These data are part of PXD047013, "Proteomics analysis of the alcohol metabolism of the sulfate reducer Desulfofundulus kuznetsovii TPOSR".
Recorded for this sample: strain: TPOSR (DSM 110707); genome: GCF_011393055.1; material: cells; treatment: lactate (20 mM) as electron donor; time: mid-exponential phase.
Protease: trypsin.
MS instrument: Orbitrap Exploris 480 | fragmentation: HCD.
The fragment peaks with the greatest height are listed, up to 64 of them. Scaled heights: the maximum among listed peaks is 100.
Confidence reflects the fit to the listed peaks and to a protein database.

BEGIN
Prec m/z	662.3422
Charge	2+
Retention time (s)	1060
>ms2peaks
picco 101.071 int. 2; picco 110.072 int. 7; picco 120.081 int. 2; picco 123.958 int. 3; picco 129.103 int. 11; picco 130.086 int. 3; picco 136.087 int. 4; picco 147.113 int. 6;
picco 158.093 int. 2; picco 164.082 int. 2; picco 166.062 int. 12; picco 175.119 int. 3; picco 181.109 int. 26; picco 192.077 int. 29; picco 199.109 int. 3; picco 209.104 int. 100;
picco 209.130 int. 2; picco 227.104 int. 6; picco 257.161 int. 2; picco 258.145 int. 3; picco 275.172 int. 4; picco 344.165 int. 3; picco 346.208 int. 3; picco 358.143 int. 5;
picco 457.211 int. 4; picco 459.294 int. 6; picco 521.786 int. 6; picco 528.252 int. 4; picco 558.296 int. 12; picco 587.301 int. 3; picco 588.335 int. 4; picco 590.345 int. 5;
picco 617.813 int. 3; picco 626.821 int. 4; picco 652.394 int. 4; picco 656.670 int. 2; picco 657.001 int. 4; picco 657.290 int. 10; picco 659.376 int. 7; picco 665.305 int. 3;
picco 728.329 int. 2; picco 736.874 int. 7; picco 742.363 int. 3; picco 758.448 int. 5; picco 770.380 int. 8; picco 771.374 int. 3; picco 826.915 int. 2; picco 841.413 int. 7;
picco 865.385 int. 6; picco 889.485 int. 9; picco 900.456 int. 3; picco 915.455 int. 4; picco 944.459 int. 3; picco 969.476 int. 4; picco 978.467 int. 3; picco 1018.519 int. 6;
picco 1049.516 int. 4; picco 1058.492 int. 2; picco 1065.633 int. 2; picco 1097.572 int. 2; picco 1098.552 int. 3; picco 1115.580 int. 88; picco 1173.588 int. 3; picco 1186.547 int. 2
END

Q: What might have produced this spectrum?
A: AHPEMVAELAQK
Confidence in the match: very high

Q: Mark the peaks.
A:
101.071: Imm-Q
110.072: Imm-H
129.103: y1-H2O+
130.086: y1-NH3+
147.113: y1+
181.109: a2+
199.109: internal PE-CO
209.104: b2+
227.104: internal PE
257.161: y2-H2O+
258.145: y2-NH3+
275.172: y2+
346.208: y3+
358.143: internal PEM
457.211: internal PEMV
459.294: y4+
528.252: internal PEMVA
558.296: y10++
588.335: y5+
617.813: y11-H2O++
626.821: y11++
657.290: internal PEMVAE
659.376: y6+
665.305: b6+
758.448: y7+
865.385: b8+
889.485: y8+
978.467: b9+
1018.519: y9+
1049.516: b10+
1097.572: y10-H2O+
1098.552: y10-NH3+
1115.580: y10+

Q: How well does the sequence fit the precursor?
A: The calculated value is m/z 662.3399, and the resulting error is +3.5 ppm.

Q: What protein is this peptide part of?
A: Protein RecA (recA, A0A1M6KZH3, Desulfofundulus thermosubterraneus), residues 320 to 331.

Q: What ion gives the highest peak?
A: The peak at m/z 209.104 is b2+: the first 2 residues (AH), charge 1+.

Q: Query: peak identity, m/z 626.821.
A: The ion y11++ gives the peak at m/z 626.821; it corresponds to the last 11 residues (HPEMVAELAQK), charge 2+.